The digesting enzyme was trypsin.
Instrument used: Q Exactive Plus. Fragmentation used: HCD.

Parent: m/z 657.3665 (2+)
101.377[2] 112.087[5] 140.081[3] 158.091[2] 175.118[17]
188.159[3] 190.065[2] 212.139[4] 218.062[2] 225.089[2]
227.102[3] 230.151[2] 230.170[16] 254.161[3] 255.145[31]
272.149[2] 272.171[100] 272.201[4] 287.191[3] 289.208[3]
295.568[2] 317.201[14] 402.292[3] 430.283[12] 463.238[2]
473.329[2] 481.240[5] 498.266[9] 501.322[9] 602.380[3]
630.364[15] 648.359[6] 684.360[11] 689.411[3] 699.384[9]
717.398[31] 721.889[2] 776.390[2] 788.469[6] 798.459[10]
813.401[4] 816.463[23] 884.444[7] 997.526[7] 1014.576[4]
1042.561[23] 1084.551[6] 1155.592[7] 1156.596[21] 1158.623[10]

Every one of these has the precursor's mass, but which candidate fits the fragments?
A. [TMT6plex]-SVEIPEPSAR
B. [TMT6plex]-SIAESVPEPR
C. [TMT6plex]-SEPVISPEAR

The answer is B. Totals of matched b and y ions: 3 for A, 14 for B and 3 for C.

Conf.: 0.99
Ions assigned: y2+ (272.171) | y2-NH3+ (255.145) | b5+ (717.398) | b6+ (816.463) | b8+ (1042.561) | y1+ (175.118) | cleaved tag (230.170) | b4+ (630.364) | b1+ (317.201) | b2+ (430.283) | y6+ (684.360) | b6-H2O+ (798.459) | y4+ (498.266) | b3+ (501.322) | b5-H2O+ (699.384) | y9+ (997.526) | y8+ (884.444) | a6+ (788.469) | prec-H2O++ (648.359) | R-NH3 immonium (112.087) | y4-NH3+ (481.240) | y7+ (813.401) | a2+ (402.292) | a1+ (289.208) | y2-H2O+ (254.161) | internal-PE (227.102) | y1-NH3+ (158.091) | a3+ (473.329)